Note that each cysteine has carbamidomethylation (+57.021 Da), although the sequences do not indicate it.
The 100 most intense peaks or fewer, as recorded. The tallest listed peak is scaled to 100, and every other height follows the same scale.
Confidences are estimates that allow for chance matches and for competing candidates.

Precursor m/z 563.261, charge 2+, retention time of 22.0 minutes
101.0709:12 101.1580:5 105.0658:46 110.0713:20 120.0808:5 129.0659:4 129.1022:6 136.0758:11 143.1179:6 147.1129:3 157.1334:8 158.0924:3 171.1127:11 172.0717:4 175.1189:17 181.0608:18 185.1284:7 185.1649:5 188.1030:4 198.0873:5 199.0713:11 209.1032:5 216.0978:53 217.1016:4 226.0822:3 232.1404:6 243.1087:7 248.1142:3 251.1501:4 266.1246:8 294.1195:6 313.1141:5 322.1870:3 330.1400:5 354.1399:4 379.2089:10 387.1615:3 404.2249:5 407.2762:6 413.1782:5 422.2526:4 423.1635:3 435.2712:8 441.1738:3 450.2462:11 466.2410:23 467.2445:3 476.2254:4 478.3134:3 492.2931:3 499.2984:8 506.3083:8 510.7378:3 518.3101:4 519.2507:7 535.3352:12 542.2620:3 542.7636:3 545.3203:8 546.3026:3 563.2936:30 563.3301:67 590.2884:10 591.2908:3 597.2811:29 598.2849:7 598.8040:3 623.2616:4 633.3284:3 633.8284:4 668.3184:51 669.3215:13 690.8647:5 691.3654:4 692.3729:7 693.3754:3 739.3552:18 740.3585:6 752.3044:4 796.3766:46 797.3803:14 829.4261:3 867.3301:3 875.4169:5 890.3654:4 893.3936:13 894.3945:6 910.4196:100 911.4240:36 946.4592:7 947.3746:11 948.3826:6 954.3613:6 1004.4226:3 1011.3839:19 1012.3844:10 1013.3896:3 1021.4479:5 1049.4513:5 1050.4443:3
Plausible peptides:
#1 SQNGAAMSFGR	99%
Elemental formula: C45H72N16O16S
Matched intensity: 50%
Backbone bonds with an ion: 9 of 10
Marked peaks: y(1) = 175.1189, y(2) = 232.1404, y(3) = 379.2089, y(4) = 466.2410, y(5) = 597.2811, y(6) = 668.3184, y(7) = 739.3552, y(8) = 796.3766, y(9) = 910.4196, b(2) = 216.0978, b(3) = 330.1400, b(4) = 387.1615, y(1)-NH3 = 158.0924, y(9)-NH3 = 893.3936, y(10)-NH3 = 1021.4479, y(10)-H2O++ = 510.7378, b(2)-H2O = 198.0873, b(2)-NH3 = 199.0713, b(3)-NH3 = 313.1141, b(5)-NH3 = 441.1738, a(2) = 188.1030, int(GA) = 129.0659, int(NG) = 172.0717, int(QN) = 243.1087, imm(Q) = 101.0709, imm(F) = 120.0808, b(2) isotope = 217.1016, y(4) isotope = 467.2445, y(5) isotope = 598.2849, y(6) isotope = 669.3215, y(7) isotope = 740.3585, y(8) isotope = 797.3803, y(9)-NH3 isotope = 894.3945, y(9) isotope = 911.4240
Probable co-eluting peptide: IGSDEM[Oxidation]WDR (2+), giving b(2) = 171.1127, y(3) = 476.2254, y(4) = 623.2616, y(5) = 752.3044, y(6) = 867.3301, y(7) = 954.3613, y(8) = 1011.3839

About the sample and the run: Cleaved with trypsin. The instrument in this experiment was Orbitrap Exploris 480; ions were fragmented by HCD.